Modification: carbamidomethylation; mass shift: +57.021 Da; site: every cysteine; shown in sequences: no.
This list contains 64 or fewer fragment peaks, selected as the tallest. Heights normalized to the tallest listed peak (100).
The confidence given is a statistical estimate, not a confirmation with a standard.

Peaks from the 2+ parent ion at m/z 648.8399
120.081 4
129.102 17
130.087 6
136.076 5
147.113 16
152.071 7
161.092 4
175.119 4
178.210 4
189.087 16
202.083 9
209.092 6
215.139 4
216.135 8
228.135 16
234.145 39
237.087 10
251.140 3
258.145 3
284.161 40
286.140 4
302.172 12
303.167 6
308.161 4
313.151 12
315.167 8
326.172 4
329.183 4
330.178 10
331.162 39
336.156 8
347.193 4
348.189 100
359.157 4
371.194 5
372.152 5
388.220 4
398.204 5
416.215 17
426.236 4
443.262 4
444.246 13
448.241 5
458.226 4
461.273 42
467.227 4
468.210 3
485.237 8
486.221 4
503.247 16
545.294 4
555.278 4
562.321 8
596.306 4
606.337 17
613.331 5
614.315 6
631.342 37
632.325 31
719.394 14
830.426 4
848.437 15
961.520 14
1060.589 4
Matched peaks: nothing assigned
Rank 1: not identified

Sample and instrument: Source species: Borreliella burgdorferi. Conditions of this sample: run type: fraction series; strain: B31-5A4; extract: total proteome, high pH reversed-phase fractionation; fraction: fraction 12.